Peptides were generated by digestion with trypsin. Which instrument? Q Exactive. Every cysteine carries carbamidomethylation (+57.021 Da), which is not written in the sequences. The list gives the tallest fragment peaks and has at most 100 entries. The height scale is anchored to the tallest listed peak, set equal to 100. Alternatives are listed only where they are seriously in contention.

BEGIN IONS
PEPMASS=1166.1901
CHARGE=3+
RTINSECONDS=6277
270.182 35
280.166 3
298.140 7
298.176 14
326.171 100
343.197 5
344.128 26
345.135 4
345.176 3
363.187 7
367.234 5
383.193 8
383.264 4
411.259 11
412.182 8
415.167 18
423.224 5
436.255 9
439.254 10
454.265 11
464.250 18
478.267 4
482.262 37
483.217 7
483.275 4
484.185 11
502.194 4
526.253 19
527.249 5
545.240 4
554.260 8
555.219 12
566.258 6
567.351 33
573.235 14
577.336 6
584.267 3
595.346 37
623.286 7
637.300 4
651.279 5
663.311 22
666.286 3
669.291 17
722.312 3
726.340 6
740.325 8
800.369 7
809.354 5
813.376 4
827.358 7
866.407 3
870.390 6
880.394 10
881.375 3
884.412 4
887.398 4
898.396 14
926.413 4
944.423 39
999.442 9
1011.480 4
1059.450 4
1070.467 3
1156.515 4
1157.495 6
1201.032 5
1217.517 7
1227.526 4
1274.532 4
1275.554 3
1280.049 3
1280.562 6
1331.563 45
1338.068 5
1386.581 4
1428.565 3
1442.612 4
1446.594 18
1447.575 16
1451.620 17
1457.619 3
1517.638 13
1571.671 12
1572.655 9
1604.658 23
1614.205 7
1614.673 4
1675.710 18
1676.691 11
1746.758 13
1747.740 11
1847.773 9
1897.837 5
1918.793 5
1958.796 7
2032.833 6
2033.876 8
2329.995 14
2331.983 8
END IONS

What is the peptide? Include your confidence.
- GVLPDLPMDASAPAENATAASADGGGTDGSHHYESK [almost certain, 99%]

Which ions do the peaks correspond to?
270.18 b3, 298.14 internal PAE, 326.17 internal LPD, 344.13 internal PMD, 345.18 y3-H2O, 363.19 y3, 367.23 b4, 412.18 internal PAEN, 415.17 internal PMDA, 423.22 internal PDLP, 439.25 internal LPDL, 454.27 a5, 464.25 b5-H2O, 482.26 b5, 483.22 internal PAENA, 502.19 internal PMDAS, 526.25 y4, 567.35 a6, 573.24 internal PMDASA, 577.34 b6-H2O, 584.27 internal PAENAT, 595.35 b6, 663.31 y5, 666.29 y13^2, 669.29 internal PDLPMD, 800.37 y6, 887.40 y7, 926.41 y8-H2O, 944.42 y8, 1059.45 y9, 1201.03 y25^2, 1217.52 y11, 1274.53 y12, 1280.05 y27^2, 1280.56 y27^2 isotope, 1331.56 y13, 1428.57 y14-H2O, 1442.61 y30-H2O^2, 1446.59 y14, 1451.62 y30^2, 1517.64 y15, 1604.66 y16, 1614.21 y33^2, 1675.71 y17, 1746.76 y18, 1847.77 y19, 1918.79 y20, 2032.83 y21, 2330.00 y24

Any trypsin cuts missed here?
Zero missed sites.

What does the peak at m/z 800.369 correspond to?
The annotation at m/z 800.369 is y6, which stands for the last 6 residues (HHYESK), charge 1+.

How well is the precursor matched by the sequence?
The theoretical value, m/z 1166.1901, yields a relative error of 0.0 ppm.

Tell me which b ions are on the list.
b3, b4, b5 and b6.